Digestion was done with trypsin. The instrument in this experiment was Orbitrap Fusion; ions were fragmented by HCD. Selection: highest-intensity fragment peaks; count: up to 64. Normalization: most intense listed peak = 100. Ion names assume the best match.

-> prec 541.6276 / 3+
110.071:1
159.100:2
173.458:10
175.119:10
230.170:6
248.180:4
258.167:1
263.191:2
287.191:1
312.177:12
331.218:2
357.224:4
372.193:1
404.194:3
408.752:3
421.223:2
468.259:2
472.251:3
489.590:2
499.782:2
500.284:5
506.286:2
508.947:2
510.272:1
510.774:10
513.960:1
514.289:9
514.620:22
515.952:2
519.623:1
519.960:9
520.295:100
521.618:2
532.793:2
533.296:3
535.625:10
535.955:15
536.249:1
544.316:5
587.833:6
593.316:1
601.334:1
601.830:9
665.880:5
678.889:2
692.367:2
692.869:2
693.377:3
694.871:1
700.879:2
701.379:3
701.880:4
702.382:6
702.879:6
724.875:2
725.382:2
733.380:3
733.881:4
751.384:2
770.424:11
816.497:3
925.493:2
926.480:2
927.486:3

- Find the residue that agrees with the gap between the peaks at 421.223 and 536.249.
  Gap 115.026: aspartate (D), residue mass 115.027.

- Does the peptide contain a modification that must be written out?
  Yes, the following: a TMT 6/10/11-plex tag on the N-terminus, a TMT 6/10/11-plex tag on K2 and oxidation on M7.

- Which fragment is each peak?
  y1+ at 175.12 | y3+ at 421.22 | y4+ at 536.25 | y6++ at 404.19 | b3+ at 816.50 | b3++ at 408.75 | b5++ at 544.32 | b6++ at 601.83 | b8++ at 724.88 | y3-CH4SO+ at 357.22 | y4-CH4SO+ at 472.25 | y6-CH4SO++ at 372.19 | b6-NH3++ at 593.32 | parent-CH4SO+++ at 520.30 | parent-H2O+++ at 535.63 | parent-NH3+++ at 535.96 | cleaved tag at 230.17 | b8++ isotope at 725.38

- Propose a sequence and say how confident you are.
  [TMT6plex]-NK[TMT6plex]DRDDM[Oxidation]VR
Probability: 0.90

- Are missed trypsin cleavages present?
  Yes; the enzyme missed 2, after K2 and R4.

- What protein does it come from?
  Plasma membrane calcium-transporting ATPase 4 (ATP2B4, P23634), residues 616 to 624.

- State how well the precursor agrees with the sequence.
  Against the calculated m/z of 541.6277, the error is -0.1 ppm.

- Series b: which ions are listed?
  b3, b5, b6 and b8.